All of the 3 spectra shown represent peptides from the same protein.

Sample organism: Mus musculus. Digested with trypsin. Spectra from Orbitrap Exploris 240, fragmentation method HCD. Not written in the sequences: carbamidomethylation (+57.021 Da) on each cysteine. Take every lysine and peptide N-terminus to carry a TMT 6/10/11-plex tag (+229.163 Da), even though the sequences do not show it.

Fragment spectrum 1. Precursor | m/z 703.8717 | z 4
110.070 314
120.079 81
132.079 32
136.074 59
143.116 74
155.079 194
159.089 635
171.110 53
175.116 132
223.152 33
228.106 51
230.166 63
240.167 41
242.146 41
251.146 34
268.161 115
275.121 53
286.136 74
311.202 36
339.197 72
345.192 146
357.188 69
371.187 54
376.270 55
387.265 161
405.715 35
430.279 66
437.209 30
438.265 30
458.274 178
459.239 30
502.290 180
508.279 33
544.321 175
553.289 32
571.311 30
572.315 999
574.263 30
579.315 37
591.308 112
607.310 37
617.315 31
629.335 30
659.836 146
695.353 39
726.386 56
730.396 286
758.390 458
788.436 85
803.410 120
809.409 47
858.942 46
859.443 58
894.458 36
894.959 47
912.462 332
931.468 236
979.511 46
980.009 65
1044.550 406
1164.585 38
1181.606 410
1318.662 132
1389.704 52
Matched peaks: 175.116 [y1]; 387.265 [y3]; 502.290 [y4]; 617.315 [y5]; 803.410 [y7]; 931.468 [y8]; 1044.550 [y9]; 1181.606 [y10]; 591.308 [y10^2]; 1318.662 [y11]; 659.836 [y11^2]; 1389.704 [y12]; 695.353 [y12^2]; 809.409 [y14^2]; 858.942 [y15^2]; 894.458 [y16^2]; 979.511 [y18^2]; 345.192 [b1]; 458.274 [b2]; 572.315 [b3]; 758.390 [b4]; 912.462 [b6]; 1164.585 [y10-NH3]; 430.279 [a2]; 544.321 [a3]; 730.396 [a4]; 143.116 [int. GL-CO]; 155.079 [int. PG]; 171.110 [int. GL]; 223.152 [int. HL-CO]; 242.146 [int. LQ]; 251.146 [int. HL]; 268.161 [int. PGL]; 275.121 [int. HH]; 286.136 [int. AVD]; 339.197 [int. PGLA]; 437.209 [int. DLAH]; 438.265 [int. PGLAV]; 459.239 [int. LAHH]; 553.289 [int. PGLAVD]; 110.070 [H immonium]; 159.089 [W immonium]; 230.166 [intact tag]; 859.443 [y15^2+i]; 894.959 [y16^2+i]; 980.009 [y18^2+i]
Candidate sequences:
  DLNWPGLAVDLAHHLQVSDDVIR	99%

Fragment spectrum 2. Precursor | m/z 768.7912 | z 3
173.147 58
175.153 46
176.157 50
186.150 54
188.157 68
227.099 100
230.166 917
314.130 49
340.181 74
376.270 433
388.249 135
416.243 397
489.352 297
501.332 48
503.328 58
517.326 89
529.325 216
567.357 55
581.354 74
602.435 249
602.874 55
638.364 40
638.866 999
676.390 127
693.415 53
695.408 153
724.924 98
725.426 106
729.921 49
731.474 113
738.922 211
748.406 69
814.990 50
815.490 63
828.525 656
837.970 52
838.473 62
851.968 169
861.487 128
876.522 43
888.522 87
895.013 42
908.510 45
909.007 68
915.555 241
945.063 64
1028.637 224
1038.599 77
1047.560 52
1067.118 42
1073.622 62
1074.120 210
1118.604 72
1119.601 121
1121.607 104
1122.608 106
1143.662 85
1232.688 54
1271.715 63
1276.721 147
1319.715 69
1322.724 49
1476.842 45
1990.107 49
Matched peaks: 376.270 [y1]; 489.352 [y2]; 602.435 [y3]; 731.474 [y4]; 828.525 [y5]; 915.555 [y6]; 1028.637 [y7]; 1143.662 [y8]; 1271.715 [y9]; 814.990 [y10^2]; 888.522 [y11^2]; 945.063 [y12^2]; 416.243 [b1]; 529.325 [b2]; 676.390 [b3]; 517.326 [b4^2]; 581.354 [b5^2]; 1276.721 [b6]; 638.866 [b6^2]; 695.408 [b7^2]; 1476.842 [b8]; 738.922 [b8^2]; 851.968 [b10^2]; 908.510 [b11^2]; 729.921 [b8-H2O^2]; 388.249 [a1]; 501.332 [a2]; 227.099 [int. PE]; 314.130 [int. SPE]; 340.181 [int. PEL]; 748.406 [int. FKQD]; 230.166 [intact tag]; 815.490 [y10^2+i]; 909.007 [b11^2+i]
Candidate sequences:
  WIFKQDLSPELLK	99%

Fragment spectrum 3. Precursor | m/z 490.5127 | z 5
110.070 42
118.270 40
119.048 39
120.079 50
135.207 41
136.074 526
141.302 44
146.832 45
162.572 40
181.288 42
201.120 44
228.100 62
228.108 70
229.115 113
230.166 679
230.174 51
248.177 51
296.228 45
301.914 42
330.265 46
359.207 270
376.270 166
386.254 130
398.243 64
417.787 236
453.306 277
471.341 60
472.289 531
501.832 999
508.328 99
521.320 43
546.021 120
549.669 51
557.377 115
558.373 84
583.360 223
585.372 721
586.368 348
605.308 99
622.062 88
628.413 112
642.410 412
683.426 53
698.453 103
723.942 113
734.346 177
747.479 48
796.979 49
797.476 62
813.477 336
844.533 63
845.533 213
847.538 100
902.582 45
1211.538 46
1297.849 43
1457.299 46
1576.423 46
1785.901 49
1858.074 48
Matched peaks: 376.270 [y1]; 417.787 [y3^2]; 453.306 [y4^2]; 501.832 [y5^2]; 583.360 [y6^2]; 508.328 [y7^3]; 546.021 [y8^3]; 622.062 [y10^3]; 359.207 [b1]; 472.289 [b2]; 585.372 [b3]; 698.453 [b4]; 813.477 [b5]; 642.410 [b7^2]; 723.942 [b8^2]; 557.377 [a3]; 201.120 [int. LD-CO]; 229.115 [int. LD]; 471.341 [int. IK]; 521.320 [int. KY]; 586.368 [int. DIK]; 136.074 [Y immonium]; 230.166 [intact tag]
Candidate sequences:
  ELILDIKYPATKK	99%

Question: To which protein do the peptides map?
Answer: Rab3 GTPase-activating protein non-catalytic subunit (Rab3gap2, Q8BMG7).

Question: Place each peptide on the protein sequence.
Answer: ELILDIKYPATKK (578-590), WIFKQDLSPELLK (943-955), DLNWPGLAVDLAHHLQVSDDVIR (1224-1246).

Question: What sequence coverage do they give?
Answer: 49 out of 1366 residues (4%).